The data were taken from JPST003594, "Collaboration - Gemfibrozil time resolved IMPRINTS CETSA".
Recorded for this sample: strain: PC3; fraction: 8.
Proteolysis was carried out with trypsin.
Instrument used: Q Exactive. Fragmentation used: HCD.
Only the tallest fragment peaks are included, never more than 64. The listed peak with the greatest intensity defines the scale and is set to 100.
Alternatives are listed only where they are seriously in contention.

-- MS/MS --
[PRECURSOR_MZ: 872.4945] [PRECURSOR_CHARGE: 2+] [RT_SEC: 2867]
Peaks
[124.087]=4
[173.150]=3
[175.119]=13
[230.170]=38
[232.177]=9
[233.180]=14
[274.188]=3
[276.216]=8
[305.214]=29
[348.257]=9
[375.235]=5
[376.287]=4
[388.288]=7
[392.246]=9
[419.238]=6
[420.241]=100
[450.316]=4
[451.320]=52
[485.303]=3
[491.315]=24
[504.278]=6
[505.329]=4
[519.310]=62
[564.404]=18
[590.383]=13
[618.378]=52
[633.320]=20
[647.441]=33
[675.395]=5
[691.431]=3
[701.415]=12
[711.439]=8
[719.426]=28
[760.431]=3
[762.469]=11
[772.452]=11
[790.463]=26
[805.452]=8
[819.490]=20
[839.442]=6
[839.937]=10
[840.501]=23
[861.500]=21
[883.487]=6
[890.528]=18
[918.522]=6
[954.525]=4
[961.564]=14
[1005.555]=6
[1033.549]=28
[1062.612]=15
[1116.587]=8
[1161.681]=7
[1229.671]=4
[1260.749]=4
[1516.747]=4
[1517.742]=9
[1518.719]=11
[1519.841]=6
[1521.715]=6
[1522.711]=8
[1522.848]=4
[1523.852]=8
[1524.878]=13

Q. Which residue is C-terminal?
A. Lysine (K).

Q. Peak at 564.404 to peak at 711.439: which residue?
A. The residue matching the gap of 147.035 is methionine (M) with oxidation, residue mass 147.035.

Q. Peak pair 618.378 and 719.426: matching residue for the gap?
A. The gap amounts to 101.048; the matching residue is threonine (T) at residue mass 101.048.

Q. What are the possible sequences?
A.
1. [TMTpro]-DVVTAAGDM[Oxidation]LK[TMTpro] - very strong

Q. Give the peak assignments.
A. 451.320 y1, 564.404 y2, 711.439 y3, 883.487 y5, 954.525 y6, 420.241 b1, 519.310 b2, 618.378 b3, 719.426 b4, 790.463 b5, 861.500 b6, 918.522 b7, 1033.549 b8, 647.441 y3-CH4SO, 819.490 y5-CH4SO, 961.564 y7-CH4SO, 504.278 y7-H2O²⁺, 1062.612 y8-CH4SO, 1161.681 y9-CH4SO, 1260.749 y10-CH4SO, 701.415 b4-H2O, 772.452 b5-H2O, 1116.587 b9-CH4SO, 1229.671 b10-CH4SO, 392.246 a1, 491.315 a2, 590.383 a3, 691.431 a4, 762.469 a5, 890.528 a7, 1005.555 a8, 840.501 precursor-CH4SO²⁺, 305.214 tag ion